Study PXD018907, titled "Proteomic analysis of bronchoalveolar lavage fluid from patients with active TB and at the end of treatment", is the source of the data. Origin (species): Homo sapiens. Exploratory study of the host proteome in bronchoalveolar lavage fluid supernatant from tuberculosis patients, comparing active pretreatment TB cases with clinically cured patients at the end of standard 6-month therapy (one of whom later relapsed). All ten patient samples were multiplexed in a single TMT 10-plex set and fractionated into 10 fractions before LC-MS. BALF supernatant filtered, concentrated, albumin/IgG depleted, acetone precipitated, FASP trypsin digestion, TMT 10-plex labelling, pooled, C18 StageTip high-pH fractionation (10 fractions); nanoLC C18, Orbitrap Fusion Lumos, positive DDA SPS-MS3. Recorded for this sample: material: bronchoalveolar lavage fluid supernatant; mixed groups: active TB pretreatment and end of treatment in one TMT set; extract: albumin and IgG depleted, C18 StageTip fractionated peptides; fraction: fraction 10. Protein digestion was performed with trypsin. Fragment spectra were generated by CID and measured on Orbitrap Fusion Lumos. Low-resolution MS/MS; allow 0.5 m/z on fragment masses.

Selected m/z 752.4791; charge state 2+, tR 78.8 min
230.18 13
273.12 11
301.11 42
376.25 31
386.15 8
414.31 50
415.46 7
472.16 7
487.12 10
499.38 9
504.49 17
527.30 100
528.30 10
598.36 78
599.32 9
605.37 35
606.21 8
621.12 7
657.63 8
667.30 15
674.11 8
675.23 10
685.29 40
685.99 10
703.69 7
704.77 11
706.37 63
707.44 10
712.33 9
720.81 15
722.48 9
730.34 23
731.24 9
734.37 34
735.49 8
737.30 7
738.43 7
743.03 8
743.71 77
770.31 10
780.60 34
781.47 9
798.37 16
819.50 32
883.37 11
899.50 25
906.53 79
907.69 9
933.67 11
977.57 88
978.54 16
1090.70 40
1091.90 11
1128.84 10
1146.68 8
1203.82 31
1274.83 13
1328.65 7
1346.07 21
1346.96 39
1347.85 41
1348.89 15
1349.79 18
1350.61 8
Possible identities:
- (+229.16)-ALLASLTTQK(+229.16) (99%)
Modifications: a TMT 6/10/11-plex tag on the N-terminus and a TMT 6/10/11-plex tag on K10
Calculated monoisotopic mass: 1502.9438 Da
Mass error: -0.1 ppm
Intensity explained: 65%
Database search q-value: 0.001
Taxon: Homo sapiens
Measured neutral mass: 1502.944 Da
Specificity: one end was not made by the enzyme
Residues whose order the peaks leave open: none
Fragment matches: [(376.25, "y1"), (504.49, "y2"), (605.37, "y3"), (706.37, "y4"), (819.50, "y5"), (906.53, "y6"), (977.57, "y7"), (1090.70, "y8"), (1203.82, "y9"), (301.11, "b1"), (414.31, "b2"), (527.30, "b3"), (598.36, "b4"), (685.29, "b5"), (798.37, "b6"), (899.50, "b7"), (273.12, "a1"), (386.15, "a2"), (499.38, "a3"), (743.71, "prec-H2O^2"), (415.46, "b2+i"), (528.30, "b3+i"), (599.32, "b4+i"), (606.21, "y3+i"), (707.44, "y4+i"), (907.69, "y6+i"), (978.54, "y7+i")]